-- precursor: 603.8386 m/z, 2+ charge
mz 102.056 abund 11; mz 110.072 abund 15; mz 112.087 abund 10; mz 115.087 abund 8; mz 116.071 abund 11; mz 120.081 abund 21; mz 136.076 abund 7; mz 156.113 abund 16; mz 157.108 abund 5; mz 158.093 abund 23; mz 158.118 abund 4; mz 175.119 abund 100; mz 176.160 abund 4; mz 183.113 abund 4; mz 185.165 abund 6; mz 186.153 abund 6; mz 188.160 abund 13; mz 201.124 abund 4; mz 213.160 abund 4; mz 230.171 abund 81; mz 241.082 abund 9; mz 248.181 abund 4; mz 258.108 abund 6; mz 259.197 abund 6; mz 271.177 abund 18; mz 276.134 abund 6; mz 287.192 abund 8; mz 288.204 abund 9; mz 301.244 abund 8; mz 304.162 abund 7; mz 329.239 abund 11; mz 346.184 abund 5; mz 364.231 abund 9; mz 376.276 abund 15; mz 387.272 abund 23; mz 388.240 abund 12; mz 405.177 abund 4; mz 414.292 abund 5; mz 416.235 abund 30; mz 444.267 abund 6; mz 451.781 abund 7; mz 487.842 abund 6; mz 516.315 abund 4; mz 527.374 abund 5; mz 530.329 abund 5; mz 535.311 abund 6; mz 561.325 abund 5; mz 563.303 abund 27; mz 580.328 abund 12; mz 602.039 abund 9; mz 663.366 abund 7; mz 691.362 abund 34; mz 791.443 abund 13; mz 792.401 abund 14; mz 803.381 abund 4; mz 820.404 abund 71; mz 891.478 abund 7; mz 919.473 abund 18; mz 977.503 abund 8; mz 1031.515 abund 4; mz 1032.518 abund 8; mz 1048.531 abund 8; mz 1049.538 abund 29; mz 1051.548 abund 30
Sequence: [TMT6plex]-GEFQEVLR [99%]
Modified residues: a TMT 6/10/11-plex tag on the N-terminus; Formula: C51[13C]4H88N13[15N]O16; Theoretical neutral mass: 1205.6607 Da; Precursor error: +1.6 ppm; Share of listed intensity explained: 64%; Cleavages seen: 7 of 7; Protein: Transducin beta-like protein 2 (Tbl2, Q9R099)
Explained peaks: 102.056 is immonium E | 112.087 is immonium R-NH3 | 120.081 is immonium F | 157.108 is y1-H2O | 158.093 is y1-NH3 | 175.119 is y1 | 185.165 is int VL-CO | 213.160 is int VL | 230.171 is whole tag | 258.108 is int QE | 259.197 is a1 | 271.177 is y2-NH3 | 276.134 is int FQ | 287.192 is b1 | 288.204 is y2 | 387.272 is y3 | 388.240 is a2 | 405.177 is int EFQ | 416.235 is b2 | 516.315 is y4 | 535.311 is a3 | 563.303 is b3 | 663.366 is a4 | 691.362 is b4 | 791.443 is y6 | 803.381 is b5-NH3 | 820.404 is b5 | 891.478 is a6 | 919.473 is b6

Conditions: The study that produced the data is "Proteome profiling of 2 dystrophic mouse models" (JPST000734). Sample organism: Mus musculus. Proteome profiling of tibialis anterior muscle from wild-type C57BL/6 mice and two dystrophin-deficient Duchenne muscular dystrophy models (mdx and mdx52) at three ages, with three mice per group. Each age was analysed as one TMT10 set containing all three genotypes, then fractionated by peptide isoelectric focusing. Sample conditions: strain: C57BL/6 background; material: tibialis anterior muscle; health: mixed: healthy and Duchenne muscular dystrophy models; multiplexed genotypes: wild type, mdx, mdx52 (3 mice each); fraction: IEF fraction 45. Proteolysis was carried out with trypsin. Mass spectrometer: Q Exactive. Fragmentation method: HCD.